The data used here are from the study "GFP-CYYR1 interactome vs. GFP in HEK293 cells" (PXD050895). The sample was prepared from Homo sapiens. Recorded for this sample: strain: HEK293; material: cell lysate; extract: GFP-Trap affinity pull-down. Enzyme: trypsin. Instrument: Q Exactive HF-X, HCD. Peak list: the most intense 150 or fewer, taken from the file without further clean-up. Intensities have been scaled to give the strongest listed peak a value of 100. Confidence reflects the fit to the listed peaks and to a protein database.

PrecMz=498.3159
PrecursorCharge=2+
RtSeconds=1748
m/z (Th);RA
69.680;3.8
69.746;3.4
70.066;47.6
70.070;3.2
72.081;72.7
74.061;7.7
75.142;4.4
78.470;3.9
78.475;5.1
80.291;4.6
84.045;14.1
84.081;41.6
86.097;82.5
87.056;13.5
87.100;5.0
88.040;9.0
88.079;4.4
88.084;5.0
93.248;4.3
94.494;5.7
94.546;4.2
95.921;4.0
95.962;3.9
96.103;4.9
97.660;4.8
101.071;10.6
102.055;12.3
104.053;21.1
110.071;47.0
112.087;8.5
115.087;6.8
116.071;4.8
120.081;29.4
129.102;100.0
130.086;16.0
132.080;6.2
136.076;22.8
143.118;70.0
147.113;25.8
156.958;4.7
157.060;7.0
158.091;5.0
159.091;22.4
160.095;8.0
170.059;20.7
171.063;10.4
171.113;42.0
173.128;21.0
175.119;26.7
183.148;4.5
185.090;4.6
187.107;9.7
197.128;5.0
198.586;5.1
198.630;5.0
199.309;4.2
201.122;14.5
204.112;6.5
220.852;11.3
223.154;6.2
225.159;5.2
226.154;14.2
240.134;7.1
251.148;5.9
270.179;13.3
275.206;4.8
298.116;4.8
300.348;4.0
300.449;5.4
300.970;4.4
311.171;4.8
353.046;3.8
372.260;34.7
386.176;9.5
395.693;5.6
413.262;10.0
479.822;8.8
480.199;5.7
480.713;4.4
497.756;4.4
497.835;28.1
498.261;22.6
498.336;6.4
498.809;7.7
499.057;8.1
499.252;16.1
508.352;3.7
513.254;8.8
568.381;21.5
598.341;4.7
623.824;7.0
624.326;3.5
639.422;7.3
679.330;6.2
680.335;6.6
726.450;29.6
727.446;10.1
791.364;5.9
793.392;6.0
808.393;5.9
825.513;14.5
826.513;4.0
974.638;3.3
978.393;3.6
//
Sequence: GIVSAPVPKK - 0.99
PTMs: none
Monoisotopic mass: 994.6175 Da
Bond coverage: 7 of 9
Neutral mass: 994.617 Da
Order not fixed by the main ion series: G1-I2, P6-V7
Fragment matches: {"70.066": "imm. P", "72.081": "imm. V", "84.081": "imm. K-17", "86.097": "imm. L/I", "87.100": "imm. L/I iso1", "129.102": "y1-18", "130.086": "y1-17", "143.118": "a2", "147.113": "y1", "171.113": "b2", "270.179": "b3", "275.206": "y2", "372.260": "y3", "413.262": "y8^2+", "568.381": "y5", "639.422": "y6", "726.450": "y7", "825.513": "y8", "826.513": "y8 iso1"}